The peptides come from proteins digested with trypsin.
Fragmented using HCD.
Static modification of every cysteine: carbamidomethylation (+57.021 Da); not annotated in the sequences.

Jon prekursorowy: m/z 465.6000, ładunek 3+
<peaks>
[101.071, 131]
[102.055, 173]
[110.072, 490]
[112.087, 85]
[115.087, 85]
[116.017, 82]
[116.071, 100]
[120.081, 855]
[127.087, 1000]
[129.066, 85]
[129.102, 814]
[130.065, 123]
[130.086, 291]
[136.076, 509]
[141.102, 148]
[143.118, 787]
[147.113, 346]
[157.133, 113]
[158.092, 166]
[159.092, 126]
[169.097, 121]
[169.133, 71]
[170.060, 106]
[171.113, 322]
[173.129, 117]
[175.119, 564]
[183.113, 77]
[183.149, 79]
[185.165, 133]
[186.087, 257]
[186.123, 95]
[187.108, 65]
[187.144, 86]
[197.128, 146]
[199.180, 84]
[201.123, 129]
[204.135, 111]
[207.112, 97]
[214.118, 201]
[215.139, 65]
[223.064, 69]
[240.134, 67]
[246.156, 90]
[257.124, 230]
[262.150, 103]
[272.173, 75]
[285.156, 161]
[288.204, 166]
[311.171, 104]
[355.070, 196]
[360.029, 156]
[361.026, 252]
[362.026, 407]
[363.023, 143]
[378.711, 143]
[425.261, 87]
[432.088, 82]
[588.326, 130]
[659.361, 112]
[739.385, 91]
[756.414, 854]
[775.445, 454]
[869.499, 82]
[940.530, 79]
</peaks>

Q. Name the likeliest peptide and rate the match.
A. AVVNAAIPAYHLR, 0.99

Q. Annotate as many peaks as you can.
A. immonium H = 110.07, immonium R-NH3 = 112.09, immonium Y = 136.08, a(2) = 143.12, y(1)-NH3 = 158.09, b(2) = 171.11, y(1) = 175.12, internal NAA = 257.12, internal VNA = 285.16, y(2) = 288.20, y(6)(2+) = 378.71, y(3) = 425.26, y(4) = 588.33, y(5) = 659.36, y(6)-NH3 = 739.39, y(6) = 756.41, y(7) = 869.50, y(8) = 940.53

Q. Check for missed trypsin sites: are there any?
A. No missed cleavages.